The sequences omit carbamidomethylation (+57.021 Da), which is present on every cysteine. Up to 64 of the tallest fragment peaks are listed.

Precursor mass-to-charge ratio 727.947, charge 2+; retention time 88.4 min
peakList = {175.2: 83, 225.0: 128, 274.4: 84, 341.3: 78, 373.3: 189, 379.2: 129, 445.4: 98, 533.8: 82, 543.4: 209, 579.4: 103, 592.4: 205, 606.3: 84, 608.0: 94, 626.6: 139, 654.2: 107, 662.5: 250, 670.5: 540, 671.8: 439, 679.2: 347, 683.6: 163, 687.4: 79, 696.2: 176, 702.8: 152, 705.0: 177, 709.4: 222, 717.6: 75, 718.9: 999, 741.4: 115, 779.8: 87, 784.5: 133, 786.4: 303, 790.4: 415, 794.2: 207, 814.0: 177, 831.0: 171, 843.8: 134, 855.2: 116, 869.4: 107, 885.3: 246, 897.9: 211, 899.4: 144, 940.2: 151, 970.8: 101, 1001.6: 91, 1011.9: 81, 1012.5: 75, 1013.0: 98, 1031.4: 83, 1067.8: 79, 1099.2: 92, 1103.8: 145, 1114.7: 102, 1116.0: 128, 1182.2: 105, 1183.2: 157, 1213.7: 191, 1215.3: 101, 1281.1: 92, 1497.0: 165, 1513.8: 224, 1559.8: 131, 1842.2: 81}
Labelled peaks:
mz,ion
175.2,y1 +R
274.4,y2 +V
373.3,y3 +V
543.4,y5 +VA
784.5,y7 +QL
899.4,y8 +D
1114.7,y10 +NT
1213.7,y11 +V
671.8,y12 2+ +K
341.3,b3 +IKV
225.0,b2-NH3
718.9,precursor-H2O 2+
Sequences that fit: {"IKVNTDQLVAVVR": "99%"}
Modifications: none
Elemental formula: C64H115N19O19
Intensity explained: 27%
Organism: Desulfonema magnum
Precursor neutral mass: 1453.879 Da

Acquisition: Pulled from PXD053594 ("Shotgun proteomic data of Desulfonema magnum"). Biological source: Desulfonema magnum str. Montpellier. The sample: material: cells; medium: fumarate; extract: whole-cell lysate, in-solution tryptic digest (shotgun). Proteins were cut into peptides with trypsin. The spectra were recorded on Bruker Daltonics amaZon series. Low-resolution MS/MS; allow 0.5 m/z on fragment masses.